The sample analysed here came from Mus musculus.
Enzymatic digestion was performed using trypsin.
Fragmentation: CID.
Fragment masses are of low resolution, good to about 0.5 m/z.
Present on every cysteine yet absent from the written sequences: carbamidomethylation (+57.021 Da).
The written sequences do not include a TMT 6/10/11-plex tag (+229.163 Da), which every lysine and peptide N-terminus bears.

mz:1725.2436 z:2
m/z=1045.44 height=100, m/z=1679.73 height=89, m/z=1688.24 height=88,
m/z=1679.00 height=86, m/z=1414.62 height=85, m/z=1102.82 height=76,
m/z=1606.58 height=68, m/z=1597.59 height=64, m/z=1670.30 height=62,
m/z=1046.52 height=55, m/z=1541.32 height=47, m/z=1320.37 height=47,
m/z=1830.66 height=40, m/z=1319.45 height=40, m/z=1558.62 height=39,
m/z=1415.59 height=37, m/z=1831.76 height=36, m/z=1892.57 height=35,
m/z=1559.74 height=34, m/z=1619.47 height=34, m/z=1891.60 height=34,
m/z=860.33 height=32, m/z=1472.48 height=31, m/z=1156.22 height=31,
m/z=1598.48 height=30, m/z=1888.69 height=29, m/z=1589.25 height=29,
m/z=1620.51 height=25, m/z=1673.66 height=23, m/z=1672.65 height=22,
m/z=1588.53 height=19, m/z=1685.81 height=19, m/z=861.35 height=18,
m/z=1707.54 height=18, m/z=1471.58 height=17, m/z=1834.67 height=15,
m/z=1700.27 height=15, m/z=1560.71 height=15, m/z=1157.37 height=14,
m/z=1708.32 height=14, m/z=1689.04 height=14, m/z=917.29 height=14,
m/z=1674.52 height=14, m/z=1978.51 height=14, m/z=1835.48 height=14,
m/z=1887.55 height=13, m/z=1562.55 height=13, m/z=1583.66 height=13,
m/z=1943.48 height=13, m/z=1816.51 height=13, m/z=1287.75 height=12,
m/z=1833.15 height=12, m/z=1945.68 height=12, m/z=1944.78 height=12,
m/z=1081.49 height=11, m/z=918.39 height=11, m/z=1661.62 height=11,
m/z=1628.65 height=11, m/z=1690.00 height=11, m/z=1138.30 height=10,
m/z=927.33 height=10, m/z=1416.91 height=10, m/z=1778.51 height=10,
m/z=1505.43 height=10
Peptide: FPSGNQGGAGPSQGSGGGTGGSVYTEDNDDDLYG
Posterior probability: 90%
Next best: n/a
Chemical formula: C140[13C]4H210N39[15N]O59; Intensity explained: 50%; Cleavages seen: 13 of 33; Precursor neutral mass: 3448.473 Da; Stretches of unproven order: F1-Q6, G8-A9, G10-Q13, G18-T19, S22-V23, T25-G34
Marked peaks: b6 860.33 | b6 isotope 861.35 | b7 917.29 | b9 1045.44 | b9 isotope 1046.52 | y10-H2O 1138.30 | y10 1156.22 | y10 isotope 1157.37 | y11 1319.45 | b13 1414.62 | b13 isotope 1415.59 | b14 1471.58 | y13 1505.43 | b15 1558.62 | b15 isotope 1559.74 | y14 1562.55 | b16-H2O 1597.59 | b16-H2O isotope 1598.48 | y15 1619.47 | y15 isotope 1620.51 | b17 1672.65 | b17 isotope 1673.66 | b19 1830.66 | b19 isotope 1831.76 | y18 1834.67 | y18 isotope 1835.48 | y19 1891.60 | y19 isotope 1892.57 | b21 1944.78 | b21 isotope 1945.68